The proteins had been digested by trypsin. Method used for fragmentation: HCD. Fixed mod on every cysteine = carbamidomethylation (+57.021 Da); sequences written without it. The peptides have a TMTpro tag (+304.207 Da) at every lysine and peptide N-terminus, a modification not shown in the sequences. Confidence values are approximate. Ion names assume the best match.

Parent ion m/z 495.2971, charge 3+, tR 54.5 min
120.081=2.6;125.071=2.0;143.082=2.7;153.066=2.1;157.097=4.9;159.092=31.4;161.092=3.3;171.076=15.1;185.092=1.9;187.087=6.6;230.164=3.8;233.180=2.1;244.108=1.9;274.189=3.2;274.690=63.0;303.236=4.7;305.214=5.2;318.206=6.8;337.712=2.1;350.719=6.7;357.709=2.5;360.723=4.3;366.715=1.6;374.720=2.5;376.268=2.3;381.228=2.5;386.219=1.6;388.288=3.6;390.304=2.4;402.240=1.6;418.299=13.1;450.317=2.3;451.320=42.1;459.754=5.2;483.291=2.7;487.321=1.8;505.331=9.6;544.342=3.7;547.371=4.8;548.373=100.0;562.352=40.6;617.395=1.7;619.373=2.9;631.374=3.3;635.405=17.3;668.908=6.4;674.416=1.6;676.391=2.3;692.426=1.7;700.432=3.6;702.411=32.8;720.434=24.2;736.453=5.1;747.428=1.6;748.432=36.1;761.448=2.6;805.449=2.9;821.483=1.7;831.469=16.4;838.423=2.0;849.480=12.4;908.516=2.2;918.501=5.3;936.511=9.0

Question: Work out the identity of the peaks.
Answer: 451.32: y(1)+; 548.37: y(2)+; 274.69: y(2)++; 635.41: y(3)+; 318.21: y(3)++; 736.45: y(4)+; 418.30: b(1)+; 505.33: b(2)+; 562.35: b(3)+; 748.43: b(4)+; 849.48: b(5)+; 936.51: b(6)+; 617.40: y(3)-H2O+; 487.32: b(2)-H2O+; 544.34: b(3)-H2O+; 831.47: b(5)-H2O+; 918.50: b(6)-H2O+; 390.30: a(1)+; 720.43: a(4)+; 821.48: a(5)+; 908.52: a(6)+; 157.10: SP-CO internal; 185.09: SP internal; 244.11: GW internal; 159.09: immonium W; 305.21: cleaved tag

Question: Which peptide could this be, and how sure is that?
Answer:
#1 LSGWTSPK	99%

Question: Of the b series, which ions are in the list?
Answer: b1, b2, b3, b4, b5 and b6.

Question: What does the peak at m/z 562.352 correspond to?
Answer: Ion b(3)+ is the peak at m/z 562.352: the first 3 residues (LSG), charge 1+.

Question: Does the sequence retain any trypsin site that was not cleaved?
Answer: The peptide contains none.

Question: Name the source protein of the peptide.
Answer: Aconitate hydratase, mitochondrial (Aco2, Q99KI0), residues 238 to 245.